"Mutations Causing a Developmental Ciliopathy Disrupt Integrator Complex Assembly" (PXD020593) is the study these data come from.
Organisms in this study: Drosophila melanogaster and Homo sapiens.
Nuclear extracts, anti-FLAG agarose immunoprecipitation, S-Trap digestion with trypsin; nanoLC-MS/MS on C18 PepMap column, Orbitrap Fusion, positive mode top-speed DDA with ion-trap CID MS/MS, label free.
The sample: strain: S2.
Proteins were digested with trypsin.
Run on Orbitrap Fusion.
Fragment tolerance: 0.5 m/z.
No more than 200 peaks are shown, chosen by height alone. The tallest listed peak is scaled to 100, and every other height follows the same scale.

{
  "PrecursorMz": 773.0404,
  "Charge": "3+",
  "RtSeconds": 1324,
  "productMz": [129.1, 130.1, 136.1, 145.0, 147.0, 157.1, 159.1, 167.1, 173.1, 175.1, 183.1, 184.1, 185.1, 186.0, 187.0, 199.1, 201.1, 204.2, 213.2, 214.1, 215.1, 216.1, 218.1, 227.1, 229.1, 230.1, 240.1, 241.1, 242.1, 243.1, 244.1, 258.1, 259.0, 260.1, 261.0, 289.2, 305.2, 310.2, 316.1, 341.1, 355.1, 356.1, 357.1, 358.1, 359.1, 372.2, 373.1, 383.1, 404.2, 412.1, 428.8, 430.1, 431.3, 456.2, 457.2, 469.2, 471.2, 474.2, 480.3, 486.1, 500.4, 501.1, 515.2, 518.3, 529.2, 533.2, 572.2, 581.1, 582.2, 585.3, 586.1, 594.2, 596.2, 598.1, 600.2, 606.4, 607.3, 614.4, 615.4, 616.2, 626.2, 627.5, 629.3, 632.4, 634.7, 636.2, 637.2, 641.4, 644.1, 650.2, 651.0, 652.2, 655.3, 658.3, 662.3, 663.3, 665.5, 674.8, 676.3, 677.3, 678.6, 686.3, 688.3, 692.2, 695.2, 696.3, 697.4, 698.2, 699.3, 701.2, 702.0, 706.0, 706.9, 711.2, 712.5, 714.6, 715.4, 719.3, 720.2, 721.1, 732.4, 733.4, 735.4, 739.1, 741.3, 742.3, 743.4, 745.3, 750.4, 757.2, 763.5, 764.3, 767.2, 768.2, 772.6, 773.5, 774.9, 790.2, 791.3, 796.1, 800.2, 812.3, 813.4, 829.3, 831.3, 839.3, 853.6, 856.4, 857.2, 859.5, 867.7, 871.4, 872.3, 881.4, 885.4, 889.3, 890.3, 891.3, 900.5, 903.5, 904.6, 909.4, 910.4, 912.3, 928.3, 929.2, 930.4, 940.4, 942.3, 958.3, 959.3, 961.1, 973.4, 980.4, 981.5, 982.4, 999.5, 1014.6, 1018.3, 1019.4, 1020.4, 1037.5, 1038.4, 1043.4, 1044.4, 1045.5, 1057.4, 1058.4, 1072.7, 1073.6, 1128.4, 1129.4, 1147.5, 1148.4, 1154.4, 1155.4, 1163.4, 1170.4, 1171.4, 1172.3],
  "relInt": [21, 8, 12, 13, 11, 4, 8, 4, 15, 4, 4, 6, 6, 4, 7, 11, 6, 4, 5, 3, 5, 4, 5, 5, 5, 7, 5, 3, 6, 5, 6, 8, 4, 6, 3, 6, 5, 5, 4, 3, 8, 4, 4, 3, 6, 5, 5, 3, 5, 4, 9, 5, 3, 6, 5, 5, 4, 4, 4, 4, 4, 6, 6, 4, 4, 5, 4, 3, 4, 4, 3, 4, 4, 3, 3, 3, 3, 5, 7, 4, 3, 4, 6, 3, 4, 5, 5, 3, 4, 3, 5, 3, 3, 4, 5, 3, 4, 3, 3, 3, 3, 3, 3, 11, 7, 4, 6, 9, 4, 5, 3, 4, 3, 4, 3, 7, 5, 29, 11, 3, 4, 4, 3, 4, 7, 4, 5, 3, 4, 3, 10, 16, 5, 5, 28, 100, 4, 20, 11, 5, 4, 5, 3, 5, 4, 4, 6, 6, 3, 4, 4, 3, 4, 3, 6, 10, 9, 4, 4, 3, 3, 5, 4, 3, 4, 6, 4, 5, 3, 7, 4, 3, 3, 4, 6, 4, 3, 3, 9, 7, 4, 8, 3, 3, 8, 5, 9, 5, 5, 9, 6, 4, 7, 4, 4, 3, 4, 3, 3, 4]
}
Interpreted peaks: 129.1 = y1-H2O, 145.0 = a2, 147.0 = y1, 173.1 = b2, 218.1 = y2, 230.1 = b3, 289.2 = y3, 341.1 = b4-H2O, 359.1 = b4, 412.1 = b5-H2O, 430.1 = b5, 533.2 = y5, 650.2 = b13 2+, 662.3 = y6, 719.3 = y7, 720.2 = y7 isotope, 764.3 = b15 2+, 790.2 = y8, 791.3 = y8 isotope, 889.3 = y9, 940.4 = b10-H2O, 958.3 = b10, 959.3 = b10 isotope, 1018.3 = y10, 1019.4 = y10 isotope, 1044.4 = y20 2+, 1057.4 = b11, 1058.4 = b11 isotope, 1147.5 = y11, 1148.4 = y11 isotope
Leading candidate: TAGEAGDEKVVIEEVAGEEDAAK (prob. 0.99)
Mods: none; Error: +1.1 ppm; Bond coverage: 16 of 22; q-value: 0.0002; Precursor neutral mass: 2316.099 Da; Order taken from the database: T1-A2, G6-V10, E19-D20